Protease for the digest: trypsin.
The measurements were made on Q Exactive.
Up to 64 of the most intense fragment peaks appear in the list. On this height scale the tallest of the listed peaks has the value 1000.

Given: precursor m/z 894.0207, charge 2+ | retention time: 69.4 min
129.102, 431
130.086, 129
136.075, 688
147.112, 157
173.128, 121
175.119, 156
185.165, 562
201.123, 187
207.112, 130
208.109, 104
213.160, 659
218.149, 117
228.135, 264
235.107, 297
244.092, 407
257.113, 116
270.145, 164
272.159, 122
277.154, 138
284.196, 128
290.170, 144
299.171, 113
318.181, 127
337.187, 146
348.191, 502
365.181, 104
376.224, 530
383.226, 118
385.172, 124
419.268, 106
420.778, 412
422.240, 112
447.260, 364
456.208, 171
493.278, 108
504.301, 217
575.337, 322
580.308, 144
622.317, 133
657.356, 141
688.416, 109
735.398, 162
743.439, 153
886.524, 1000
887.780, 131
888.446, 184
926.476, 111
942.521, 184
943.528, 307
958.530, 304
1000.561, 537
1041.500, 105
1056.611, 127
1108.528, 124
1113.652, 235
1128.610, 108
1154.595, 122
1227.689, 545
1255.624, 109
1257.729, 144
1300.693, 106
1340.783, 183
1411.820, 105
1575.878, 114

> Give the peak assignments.
y1-H2O at 129.102, y1-NH3 at 130.086, Imm-Y at 136.075, y1 at 147.112, a2 at 185.165, internal YA-CO at 207.112, b2 at 213.160, internal LN at 228.135, internal YA at 235.107, y2-H2O at 272.159, internal LY at 277.154, y2 at 290.170, internal ALN at 299.171, internal LYA at 348.191, b3 at 376.224, internal PTLA at 383.226, a4 at 419.268, b4 at 447.260, y4 at 504.301, y5 at 575.337, b6-NH3 at 657.356, y6 at 688.416, y8 at 886.524, y9 at 1000.561, y10 at 1113.652, y11 at 1227.689, y12 at 1340.783, y13 at 1411.820

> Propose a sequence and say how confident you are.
{"VLYALNLNPTLATIE[+14.0157]K": "90%"}

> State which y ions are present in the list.
y1, y2, y4, y5, y6, y8, y9, y10, y11, y12 and y13.

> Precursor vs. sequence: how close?
The calculated m/z equals 894.0193; accordingly, the error equals +1.6 ppm.